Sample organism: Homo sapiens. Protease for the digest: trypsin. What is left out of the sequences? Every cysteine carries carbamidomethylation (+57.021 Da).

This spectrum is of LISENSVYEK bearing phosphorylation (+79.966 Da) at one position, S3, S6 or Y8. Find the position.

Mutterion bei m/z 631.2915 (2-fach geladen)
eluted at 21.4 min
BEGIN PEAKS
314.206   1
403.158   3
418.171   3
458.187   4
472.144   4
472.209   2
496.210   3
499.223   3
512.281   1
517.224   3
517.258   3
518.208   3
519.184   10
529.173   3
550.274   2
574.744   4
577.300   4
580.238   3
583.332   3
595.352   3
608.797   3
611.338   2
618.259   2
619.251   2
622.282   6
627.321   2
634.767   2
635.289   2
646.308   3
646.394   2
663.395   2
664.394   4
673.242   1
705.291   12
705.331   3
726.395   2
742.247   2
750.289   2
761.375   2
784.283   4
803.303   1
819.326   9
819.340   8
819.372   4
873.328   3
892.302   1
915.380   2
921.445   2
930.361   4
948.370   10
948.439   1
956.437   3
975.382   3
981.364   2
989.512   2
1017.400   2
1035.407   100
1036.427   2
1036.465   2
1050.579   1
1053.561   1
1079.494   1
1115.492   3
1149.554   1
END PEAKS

The ion evidence from y3 at 519.184 and y4 at 618.259 matches a modified Y8 and not a modification on S6. Y8 fits y3 at 519.184, y5 at 705.291 and y7 at 948.370; the alternative, S3, fails to. The site is Y8, and the peptide is written LISENSVY(ph)EK.

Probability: 0.99
Assigned peaks: [(519.18, "y3 +Y(ph)EK"), (618.26, "y4 +V"), (705.29, "y5 +S"), (819.33, "y6 +N"), (948.37, "y7 +E"), (1035.41, "y8 +S"), (518.21, "y8++"), (574.74, "y9++ +I"), (314.21, "b3 +LIS"), (930.36, "y7-H2O"), (1017.40, "y8-H2O"), (622.28, "precursor-H2O++"), (472.14, "internal VY(ph)E")]